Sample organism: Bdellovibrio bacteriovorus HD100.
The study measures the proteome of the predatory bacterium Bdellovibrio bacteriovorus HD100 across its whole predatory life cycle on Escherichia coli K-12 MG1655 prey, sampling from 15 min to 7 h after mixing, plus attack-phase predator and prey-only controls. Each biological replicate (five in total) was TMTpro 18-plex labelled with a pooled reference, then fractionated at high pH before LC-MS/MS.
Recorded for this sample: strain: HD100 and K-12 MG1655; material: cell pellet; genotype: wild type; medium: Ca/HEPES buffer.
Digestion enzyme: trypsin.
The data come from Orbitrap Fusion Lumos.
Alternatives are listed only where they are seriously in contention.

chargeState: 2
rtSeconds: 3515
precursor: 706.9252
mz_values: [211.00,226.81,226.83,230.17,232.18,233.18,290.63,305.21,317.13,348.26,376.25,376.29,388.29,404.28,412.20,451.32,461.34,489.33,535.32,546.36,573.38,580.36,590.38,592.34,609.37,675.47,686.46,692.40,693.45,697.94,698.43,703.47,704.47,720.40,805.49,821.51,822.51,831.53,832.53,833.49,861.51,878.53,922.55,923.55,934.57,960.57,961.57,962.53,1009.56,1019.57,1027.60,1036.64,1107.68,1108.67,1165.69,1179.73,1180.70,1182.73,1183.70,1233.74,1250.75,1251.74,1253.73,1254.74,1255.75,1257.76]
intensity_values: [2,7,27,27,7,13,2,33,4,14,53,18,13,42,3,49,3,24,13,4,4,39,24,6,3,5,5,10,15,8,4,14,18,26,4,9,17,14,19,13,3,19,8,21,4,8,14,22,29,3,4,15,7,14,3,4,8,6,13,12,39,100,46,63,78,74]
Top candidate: (+304.21)-VMGQIEK(+304.21), 0.99
Modified residues: a TMTpro tag on the N-terminus and a TMTpro tag on K7
Matched intensity: 29%
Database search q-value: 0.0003
Protein match: Regulator protein pilR (pilR, Q6MMW0)
Taxon: Bdellovibrio bacteriovorus
Residues whose order the peaks leave open: none
Fragment matches:
| m/z | ion |
|---|---|
| 305.21 | whole tag |
| 317.13 | internal-MGQ |
| 376.29 | a1 |
| 404.28 | b1 |
| 451.32 | y1 |
| 535.32 | b2 |
| 580.36 | y2 |
| 592.34 | b3 |
| 692.40 | a4 |
| 693.45 | y3 |
| 720.40 | b4 |
| 805.49 | a5 |
| 821.51 | y4 |
| 833.49 | b5 |
| 878.53 | y5 |
| 962.53 | b6 |
| 1009.56 | y6 |
Likely also present: (+304.21)-ALTLQEK(+304.21), 2+, precursor 705.94. Ions: b2 489.33, b3 590.38, b4 703.47, b5 831.53, y5 922.55, b6 960.57